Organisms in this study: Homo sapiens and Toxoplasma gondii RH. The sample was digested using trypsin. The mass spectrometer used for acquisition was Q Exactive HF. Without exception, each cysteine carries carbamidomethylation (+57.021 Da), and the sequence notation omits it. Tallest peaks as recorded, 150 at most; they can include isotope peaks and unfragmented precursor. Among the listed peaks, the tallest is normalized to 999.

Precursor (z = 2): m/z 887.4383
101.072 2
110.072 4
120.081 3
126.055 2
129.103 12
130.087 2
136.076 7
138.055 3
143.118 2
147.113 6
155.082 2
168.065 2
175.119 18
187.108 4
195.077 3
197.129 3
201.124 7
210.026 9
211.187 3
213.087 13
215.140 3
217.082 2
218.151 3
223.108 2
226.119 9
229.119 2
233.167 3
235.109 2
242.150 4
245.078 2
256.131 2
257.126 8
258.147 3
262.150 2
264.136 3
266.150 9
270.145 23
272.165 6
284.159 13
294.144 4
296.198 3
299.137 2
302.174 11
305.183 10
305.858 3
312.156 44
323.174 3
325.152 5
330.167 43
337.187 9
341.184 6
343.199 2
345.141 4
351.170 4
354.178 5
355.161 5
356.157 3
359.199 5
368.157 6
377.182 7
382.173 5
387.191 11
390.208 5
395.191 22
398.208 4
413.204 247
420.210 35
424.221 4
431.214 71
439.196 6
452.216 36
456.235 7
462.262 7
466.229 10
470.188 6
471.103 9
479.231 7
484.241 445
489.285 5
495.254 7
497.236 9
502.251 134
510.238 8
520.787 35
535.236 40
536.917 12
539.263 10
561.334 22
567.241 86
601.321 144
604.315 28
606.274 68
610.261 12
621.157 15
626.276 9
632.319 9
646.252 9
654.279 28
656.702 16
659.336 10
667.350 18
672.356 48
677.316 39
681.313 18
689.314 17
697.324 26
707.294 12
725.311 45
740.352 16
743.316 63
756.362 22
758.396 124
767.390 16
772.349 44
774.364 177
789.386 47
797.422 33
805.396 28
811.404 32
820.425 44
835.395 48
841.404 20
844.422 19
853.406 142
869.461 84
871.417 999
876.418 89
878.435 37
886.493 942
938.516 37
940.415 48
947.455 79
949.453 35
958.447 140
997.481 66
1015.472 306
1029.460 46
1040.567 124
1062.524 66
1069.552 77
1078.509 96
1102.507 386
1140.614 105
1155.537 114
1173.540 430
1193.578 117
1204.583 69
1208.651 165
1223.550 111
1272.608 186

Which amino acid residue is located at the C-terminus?
K = lysine.

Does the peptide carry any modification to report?
Yes. Modification(s): acetylation on the N-terminus.

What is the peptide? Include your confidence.
(+42.01)-TSVTAVASGSPPAADDSAK (0.90)

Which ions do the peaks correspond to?
129.103 is y1-H2O, 130.087 is y1-NH3, 147.113 is y1, 187.108 is int SV, 201.124 is y2-NH3, 213.087 is b2-H2O, 218.151 is y2, 242.150 is int AVA, 258.147 is int VAS, 266.150 is int PPA, 302.174 is a3, 305.183 is y3, 312.156 is b3-H2O, 330.167 is b3, 337.187 is int PPAA, 343.199 is int TAVA, 355.161 is int PAAD, 413.204 is b4-H2O, 420.210 is y4, 431.214 is b4, 452.216 is int PPAAD, 470.188 is int PAADD, 484.241 is b5-H2O, 502.251 is b5, 535.236 is y5, 567.241 is int PPAADD, 601.321 is b6, 606.274 is y6, 672.356 is b7, 677.316 is y7, 774.364 is y8, 853.406 is y9-H2O, 871.417 is y9, 958.447 is y10, 1015.472 is y11, 1102.507 is y12, 1155.537 is y13-H2O, 1173.540 is y13, 1272.608 is y14

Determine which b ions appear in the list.
b3, b4, b5, b6 and b7.

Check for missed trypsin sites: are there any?
Missed sites: 0.

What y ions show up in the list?
y1, y2, y3, y4, y5, y6, y7, y8, y9, y10, y11, y12, y13 and y14.

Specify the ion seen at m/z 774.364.
Peak at m/z 774.364, assigned y8: the last 8 residues (PAADDSAK), charge 1+.